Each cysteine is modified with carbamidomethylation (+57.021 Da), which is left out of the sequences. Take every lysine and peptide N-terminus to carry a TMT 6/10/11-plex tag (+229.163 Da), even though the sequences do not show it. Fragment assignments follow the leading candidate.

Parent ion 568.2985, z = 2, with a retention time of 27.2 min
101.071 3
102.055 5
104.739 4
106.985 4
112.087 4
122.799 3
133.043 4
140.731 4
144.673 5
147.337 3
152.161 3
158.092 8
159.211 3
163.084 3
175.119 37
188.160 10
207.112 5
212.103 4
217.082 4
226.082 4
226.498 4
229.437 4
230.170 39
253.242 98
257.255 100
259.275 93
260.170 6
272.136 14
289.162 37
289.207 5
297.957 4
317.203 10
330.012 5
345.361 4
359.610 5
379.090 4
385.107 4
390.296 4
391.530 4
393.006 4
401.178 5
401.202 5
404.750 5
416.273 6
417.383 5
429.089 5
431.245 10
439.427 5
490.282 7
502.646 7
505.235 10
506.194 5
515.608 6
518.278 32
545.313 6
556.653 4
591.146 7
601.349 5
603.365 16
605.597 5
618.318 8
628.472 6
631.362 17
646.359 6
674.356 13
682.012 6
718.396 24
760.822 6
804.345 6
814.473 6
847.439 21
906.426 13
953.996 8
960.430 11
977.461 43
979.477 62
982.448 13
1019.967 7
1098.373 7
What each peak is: 230.170 = whole tag, 175.119 = y1, 289.162 = y2, 518.278 = b3, 718.396 = b5, 847.439 = b6, 631.362 = b4, 603.365 = a4, 272.136 = y2-NH3, 505.235 = y4, 431.245 = b2, 317.203 = b1, 158.092 = y1-NH3, 618.318 = y5, 490.282 = a3, 102.055 = imm E, 289.207 = a1, 401.178 = y3-NH3, 112.087 = imm R-NH3
Matches:
1) SNSISENR, 99%
Modified residues: only the fixed ones
Formula: C42[13C]4H79N14[15N]O18
Calculated monoisotopic mass: 1134.5832 Da
From protein: Centrosomal protein 43 (MGAL_10B034682, A0A8B6CI47)
Position in protein: 251-258
Protein's organism: Mytilus galloprovincialis
Residues whose order the peaks leave open: none

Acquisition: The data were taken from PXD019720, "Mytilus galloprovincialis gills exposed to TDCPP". Derived from Mytilus galloprovincialis. Sample details: run type: fraction series; material: gills; mixed conditions: control, solvent control (acetone) and TDCPP 10 µg/L at 7 and 28 days; extract: high pH reversed-phase peptide fraction; fraction: fraction 1. Enzymatic digestion was performed using trypsin. The mass spectrometer was LTQ Orbitrap Elite.